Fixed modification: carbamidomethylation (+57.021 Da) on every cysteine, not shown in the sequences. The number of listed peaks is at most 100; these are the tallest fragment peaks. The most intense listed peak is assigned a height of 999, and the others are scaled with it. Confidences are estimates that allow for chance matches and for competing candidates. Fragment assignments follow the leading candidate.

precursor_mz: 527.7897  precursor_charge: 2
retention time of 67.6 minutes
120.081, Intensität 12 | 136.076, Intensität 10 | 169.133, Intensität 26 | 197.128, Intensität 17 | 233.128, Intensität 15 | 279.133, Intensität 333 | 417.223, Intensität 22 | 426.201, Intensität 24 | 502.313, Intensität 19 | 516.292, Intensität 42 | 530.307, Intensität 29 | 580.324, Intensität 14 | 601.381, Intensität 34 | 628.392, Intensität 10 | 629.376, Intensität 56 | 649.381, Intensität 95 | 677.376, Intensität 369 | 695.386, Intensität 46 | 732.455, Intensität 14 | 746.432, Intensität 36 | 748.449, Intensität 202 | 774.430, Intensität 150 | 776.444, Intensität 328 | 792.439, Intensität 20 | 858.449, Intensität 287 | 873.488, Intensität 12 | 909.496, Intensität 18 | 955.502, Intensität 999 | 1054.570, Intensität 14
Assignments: 120.081: immonium F; 136.076: immonium Y; 169.133: a_2; 197.128: b_2; 279.133: y_2; 417.223: int. PYR; 426.201: y_3; 516.292: b_4; 530.307: int. PYRI; 580.324: int. YRIF; 601.381: a_5; 629.376: b_5; 677.376: int. PYRIF; 695.386: y_5; 748.449: a_6; 774.430: int. PYRIFP; 776.444: b_6; 858.449: y_6; 873.488: b_7; 955.502: y_7; 1054.570: prec
Likeliest peptide: VPYRIFPY
Estimated probability: 0.99
Also possible: none
PTMs: none
Elemental formula: C54H75N11O11
Monoisotopic mass: 1053.5648 Da
Precursor error: +0.1 ppm
Cleavages seen: 7 of 7
Observed mass: 1053.565 Da

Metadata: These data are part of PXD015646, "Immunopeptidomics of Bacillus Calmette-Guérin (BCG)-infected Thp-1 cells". Experimental condition: organism: Homo sapiens infected with Mycobacterium bovis BCG; strain: THP-1; material: macrophage-like cells (PMA-differentiated); treatment: infection with BCG-GFP; extract: HLA class I-bound peptides (W6/32 immunoprecipitation); fraction: pooled odd HPLC fractions. Peptides analyzed as is, no protease digest. MS instrument: Orbitrap Fusion Lumos.